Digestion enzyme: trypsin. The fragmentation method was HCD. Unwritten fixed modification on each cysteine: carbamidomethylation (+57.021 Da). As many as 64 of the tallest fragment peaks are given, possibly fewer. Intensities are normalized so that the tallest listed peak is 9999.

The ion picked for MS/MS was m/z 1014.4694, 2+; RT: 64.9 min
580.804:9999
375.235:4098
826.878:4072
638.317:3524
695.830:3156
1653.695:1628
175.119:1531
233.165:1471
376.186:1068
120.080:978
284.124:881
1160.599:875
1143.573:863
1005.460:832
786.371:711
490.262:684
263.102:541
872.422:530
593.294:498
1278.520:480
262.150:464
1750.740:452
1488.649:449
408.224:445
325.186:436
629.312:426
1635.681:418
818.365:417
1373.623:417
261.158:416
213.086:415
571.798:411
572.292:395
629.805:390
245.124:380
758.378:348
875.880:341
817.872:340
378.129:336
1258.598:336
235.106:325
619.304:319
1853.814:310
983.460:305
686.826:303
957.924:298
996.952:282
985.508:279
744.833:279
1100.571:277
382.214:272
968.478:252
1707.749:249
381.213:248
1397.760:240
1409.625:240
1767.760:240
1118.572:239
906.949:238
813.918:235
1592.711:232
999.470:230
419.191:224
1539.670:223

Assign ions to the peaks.
175.119 → y1+ +R
262.150 → y2+ +S
375.235 → y3+ +L
490.262 → y4+ +D
619.304 → y5+ +E
1160.599 → y10+
580.804 → y10++
638.317 → y11++ +D
695.830 → y12++ +D
826.878 → y14++ +FD
1767.760 → y15+ +D
957.924 → y16++ +F
261.158 → b2+ +IF
376.186 → b3+ +D
1409.625 → b12+
1653.695 → b14+ +ED
1853.814 → b16+ +LS
245.124 → y2-NH3+
758.378 → y6-NH3+
872.422 → y7-NH3+
985.508 → y8-NH3+
1143.573 → y10-NH3+
571.798 → y10-H2O++
572.292 → y10-NH3++
1258.598 → y11-NH3+
629.312 → y11-H2O++
629.805 → y11-NH3++
1373.623 → y12-NH3+
686.826 → y12-H2O++
1488.649 → y13-NH3+
744.833 → y13-NH3++
817.872 → y14-H2O++
1750.740 → y15-NH3+
875.880 → y15-NH3++
1635.681 → b14-H2O+
233.165 → a2+
1005.460 → parent-H2O++
235.106 → int. FD-CO
263.102 → int. FD
378.129 → int. DFD
120.080 → immonium F

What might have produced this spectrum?
1) IFDFDDDGTLNREDLSR	near certain, 99%

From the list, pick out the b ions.
b2, b3, b12, b14 and b16.

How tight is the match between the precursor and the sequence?
The mass error is +0.5 ppm, as the calculated m/z is 1014.4689.

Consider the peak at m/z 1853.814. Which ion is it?
Assignment for m/z 1853.814: b16+, i.e. the first 16 residues (IFDFDDDGTLNREDLS), charge 1+.

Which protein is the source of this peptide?
Calcium and integrin-binding protein 1 (CIB1, Q99828), residues 114 to 130.